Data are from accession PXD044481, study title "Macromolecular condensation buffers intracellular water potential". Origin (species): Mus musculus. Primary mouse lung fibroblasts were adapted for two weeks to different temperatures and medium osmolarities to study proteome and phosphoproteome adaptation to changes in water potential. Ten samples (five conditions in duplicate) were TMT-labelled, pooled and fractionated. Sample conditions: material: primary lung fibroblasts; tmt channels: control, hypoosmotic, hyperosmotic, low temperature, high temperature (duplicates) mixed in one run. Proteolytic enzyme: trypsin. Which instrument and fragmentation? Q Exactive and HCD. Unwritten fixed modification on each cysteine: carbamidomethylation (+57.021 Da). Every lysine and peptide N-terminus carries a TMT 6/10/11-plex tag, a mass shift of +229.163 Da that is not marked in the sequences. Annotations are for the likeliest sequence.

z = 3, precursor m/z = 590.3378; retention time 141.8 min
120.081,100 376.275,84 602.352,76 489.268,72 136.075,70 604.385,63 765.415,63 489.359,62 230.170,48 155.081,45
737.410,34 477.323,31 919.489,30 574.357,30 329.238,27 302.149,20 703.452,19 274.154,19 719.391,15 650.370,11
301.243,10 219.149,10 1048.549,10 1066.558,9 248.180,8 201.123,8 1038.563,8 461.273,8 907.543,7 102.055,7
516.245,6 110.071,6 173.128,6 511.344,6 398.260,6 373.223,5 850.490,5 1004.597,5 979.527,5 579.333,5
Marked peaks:
- 120.081: imm F
- 136.075: imm Y
- 155.081: internal PG
- 230.170: intact tag
- 301.243: a1+
- 302.149: internal PGF
- 329.238: b1+
- 376.275: y1+
- 461.273: a2+
- 489.268: b2+
- 489.359: y2+
- 516.245: internal PGFVD
- 574.357: a3+
- 602.352: b3+
- 604.385: y3+
- 703.452: y4+
- 765.415: b4+
- 907.543: y6+
- 919.489: b6+
- 1004.597: y7+
- 1038.563: a7+
- 1048.549: b7-H2O+
- 1066.558: b7+
Proposed sequence: VCLYPGFVDLK
Conf.: 99%
PTMs: only the fixed ones
Error: -4.7 ppm
Matched intensity: 82%
From protein: Alpha-ketoglutarate-dependent dioxygenase alkB homolog 3 (Alkbh3, Q8K1E6)
Protein's organism: Mus musculus
Measured neutral mass: 1767.992 Da
Further peaks fit a co-eluting peptide: VYSASLESLLTK, charge 3, m/z 590.35; its peaks: y2+ 477.323, b3+ 579.333, b4+ 650.370, b6+ 850.490, b7+ 979.527